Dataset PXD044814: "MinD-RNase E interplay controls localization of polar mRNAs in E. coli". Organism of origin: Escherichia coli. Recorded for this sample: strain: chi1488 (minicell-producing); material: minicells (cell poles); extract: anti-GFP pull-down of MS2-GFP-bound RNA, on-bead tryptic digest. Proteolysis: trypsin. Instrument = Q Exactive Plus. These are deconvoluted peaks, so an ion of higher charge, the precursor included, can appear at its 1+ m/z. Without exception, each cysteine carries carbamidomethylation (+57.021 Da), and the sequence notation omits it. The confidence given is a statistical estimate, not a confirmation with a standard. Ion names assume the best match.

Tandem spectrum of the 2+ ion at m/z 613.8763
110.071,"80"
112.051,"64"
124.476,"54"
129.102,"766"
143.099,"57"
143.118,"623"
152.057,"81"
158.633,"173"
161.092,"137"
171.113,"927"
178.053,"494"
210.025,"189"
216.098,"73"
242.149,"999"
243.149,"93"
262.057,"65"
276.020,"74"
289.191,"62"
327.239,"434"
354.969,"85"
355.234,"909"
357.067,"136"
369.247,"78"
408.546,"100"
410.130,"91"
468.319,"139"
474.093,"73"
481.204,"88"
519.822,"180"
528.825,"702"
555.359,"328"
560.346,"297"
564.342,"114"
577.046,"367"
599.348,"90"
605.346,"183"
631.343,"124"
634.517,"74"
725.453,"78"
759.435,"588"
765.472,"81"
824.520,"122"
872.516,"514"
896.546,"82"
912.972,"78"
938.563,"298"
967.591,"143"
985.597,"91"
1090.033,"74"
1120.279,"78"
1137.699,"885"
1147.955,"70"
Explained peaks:
mz,ion
161.092,y2
289.191,y3
631.343,y6
759.435,y7
872.516,y8
985.597,y9
528.825,y10^2
564.342,y11^2
171.113,b2
242.149,b3
355.234,b4
468.319,b5
725.453,b7
824.520,b8
938.563,b9
1137.699,b11
967.591,y9-H2O
519.822,y10-H2O^2
560.346,b11-H2O^2
143.118,a2
327.239,a4
369.247,int(AALI)
Putative IDs:
1) VAALIKEVNKAA: very high
Monoisotopic mass: 1225.7394 Da; Precursor error: -1.1 ppm; Protein: Small ribosomal subunit protein bS16 (rpsP, P0A7T5); Taxon: Escherichia coli; Precursor neutral mass: 1225.738 Da